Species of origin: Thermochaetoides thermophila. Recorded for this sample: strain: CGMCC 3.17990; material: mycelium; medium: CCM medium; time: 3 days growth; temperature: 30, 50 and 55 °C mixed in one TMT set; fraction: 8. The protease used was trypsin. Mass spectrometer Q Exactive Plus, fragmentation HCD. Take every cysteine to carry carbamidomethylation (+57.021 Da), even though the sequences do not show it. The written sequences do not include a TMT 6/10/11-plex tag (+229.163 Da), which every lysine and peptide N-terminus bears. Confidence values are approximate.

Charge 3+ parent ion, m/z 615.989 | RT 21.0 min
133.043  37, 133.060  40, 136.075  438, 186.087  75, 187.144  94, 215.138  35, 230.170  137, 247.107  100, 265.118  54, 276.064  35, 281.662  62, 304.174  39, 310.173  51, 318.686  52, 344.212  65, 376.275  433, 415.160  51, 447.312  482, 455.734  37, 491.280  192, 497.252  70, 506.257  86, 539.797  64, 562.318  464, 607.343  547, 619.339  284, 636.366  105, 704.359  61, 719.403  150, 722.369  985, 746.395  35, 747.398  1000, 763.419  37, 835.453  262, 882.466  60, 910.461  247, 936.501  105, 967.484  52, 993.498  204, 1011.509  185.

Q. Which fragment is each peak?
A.
376.275: y1
447.312: y2
607.343: y3
304.174: y3²⁺
722.369: y4
835.453: y5
936.501: y6
344.212: b1
491.280: b2
562.318: b3
619.339: b4
747.398: b5
910.461: b6
1011.509: b7
704.359: y4-H2O
993.498: b7-H2O
719.403: a5
882.466: a6
186.087: internal GQ
187.144: internal TI-CO
215.138: internal TI
247.107: internal YT-H2O
265.118: internal YT
276.064: internal DC
506.257: internal QYTI
133.043: imm(C(cam))
136.075: imm(Y)
230.170: cleaved tag

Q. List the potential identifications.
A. NFAGQYTIDCAK [0.99]

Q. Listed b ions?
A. b1, b2, b3, b4, b5, b6 and b7.

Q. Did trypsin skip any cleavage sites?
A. Missed cleavages: none.